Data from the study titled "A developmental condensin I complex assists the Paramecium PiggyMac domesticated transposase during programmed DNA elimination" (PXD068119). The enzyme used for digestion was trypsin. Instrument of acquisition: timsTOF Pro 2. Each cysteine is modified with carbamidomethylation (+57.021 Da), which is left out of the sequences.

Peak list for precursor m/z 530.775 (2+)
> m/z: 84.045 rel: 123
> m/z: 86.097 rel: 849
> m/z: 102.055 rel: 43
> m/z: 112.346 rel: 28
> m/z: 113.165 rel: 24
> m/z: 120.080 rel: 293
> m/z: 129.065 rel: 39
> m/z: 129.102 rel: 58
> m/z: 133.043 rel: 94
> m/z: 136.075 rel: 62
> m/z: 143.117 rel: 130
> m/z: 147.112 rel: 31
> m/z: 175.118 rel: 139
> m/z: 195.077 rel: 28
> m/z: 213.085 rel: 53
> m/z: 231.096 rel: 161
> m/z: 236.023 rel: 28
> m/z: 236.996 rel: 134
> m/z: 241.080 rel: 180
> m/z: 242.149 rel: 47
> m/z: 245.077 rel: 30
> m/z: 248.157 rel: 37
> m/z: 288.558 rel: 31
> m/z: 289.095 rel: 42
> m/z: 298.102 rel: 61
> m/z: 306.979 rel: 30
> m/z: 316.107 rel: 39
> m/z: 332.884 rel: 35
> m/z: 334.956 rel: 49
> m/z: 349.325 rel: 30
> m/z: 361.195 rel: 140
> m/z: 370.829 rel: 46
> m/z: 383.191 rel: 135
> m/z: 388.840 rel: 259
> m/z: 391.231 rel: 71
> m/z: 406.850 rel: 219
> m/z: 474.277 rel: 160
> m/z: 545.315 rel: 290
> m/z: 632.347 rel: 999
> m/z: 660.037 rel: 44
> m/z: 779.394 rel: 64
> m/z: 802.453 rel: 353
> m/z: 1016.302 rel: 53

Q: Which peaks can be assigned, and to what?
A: 175.118 [y1 +R] | 361.195 [y2 +W] | 474.277 [y3 +L] | 545.315 [y4 +A] | 632.347 [y5 +S] | 802.453 [y7 +GL] | 316.107 [b3 +EEG] | 241.080 [b2-H2O] | 298.102 [b3-H2O] | 102.055 [a1] | 231.096 [a2] | 84.045 [imm(E-H2O)] | 86.097 [imm(L/I)]

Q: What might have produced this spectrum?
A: EEGLSALWR, 0.99

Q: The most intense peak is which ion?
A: The identity of the m/z 632.347 peak is y5: the last 5 residues (SALWR), charge 1+.

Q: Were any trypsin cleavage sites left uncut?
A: No missed sites.

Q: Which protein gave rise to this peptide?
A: ADP,ATP carrier protein (GSPATT00032993001, A0BX73), residues 280 to 288; it is shared, with other genes numbering 3.

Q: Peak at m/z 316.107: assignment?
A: The m/z 316.107 peak is b3, meaning the first 3 residues (EEG), charge 1+.